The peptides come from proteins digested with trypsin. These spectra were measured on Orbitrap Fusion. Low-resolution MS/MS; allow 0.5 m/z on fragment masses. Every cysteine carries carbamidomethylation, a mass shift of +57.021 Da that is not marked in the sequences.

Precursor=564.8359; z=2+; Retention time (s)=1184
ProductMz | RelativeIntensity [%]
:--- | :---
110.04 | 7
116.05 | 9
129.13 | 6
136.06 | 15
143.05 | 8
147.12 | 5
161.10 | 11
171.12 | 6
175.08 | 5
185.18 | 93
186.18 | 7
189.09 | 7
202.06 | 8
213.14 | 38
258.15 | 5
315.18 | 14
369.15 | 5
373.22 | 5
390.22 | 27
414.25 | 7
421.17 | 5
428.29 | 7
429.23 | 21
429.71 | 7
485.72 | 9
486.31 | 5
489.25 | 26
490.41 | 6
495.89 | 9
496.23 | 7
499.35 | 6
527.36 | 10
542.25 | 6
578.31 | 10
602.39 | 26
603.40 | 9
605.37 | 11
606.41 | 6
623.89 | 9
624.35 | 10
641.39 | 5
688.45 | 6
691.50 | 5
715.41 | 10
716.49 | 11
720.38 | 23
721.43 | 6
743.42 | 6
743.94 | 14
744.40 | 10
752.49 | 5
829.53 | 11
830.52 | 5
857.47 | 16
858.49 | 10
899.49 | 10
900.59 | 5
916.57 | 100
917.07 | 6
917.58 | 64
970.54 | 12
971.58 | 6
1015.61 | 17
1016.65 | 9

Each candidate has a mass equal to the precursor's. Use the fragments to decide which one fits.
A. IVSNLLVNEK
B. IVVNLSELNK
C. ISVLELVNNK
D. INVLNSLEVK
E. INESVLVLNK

Result: A, IVSNLLVNEK.

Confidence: 99%
Peak identities: 129.13 -> y1-H2O | 147.12 -> y1 | 185.18 -> a2 | 213.14 -> b2 | 258.15 -> y2-H2O | 373.22 -> y3-NH3 | 390.22 -> y3 | 414.25 -> b4 | 489.25 -> y4 | 490.41 -> y4 isotope | 527.36 -> b5 | 602.39 -> y5 | 603.40 -> y5 isotope | 715.41 -> y6 | 829.53 -> y7 | 830.52 -> y7 isotope | 899.49 -> y8-NH3 | 900.59 -> y8-NH3 isotope | 916.57 -> y8 | 1015.61 -> y9 | 1016.65 -> y9 isotope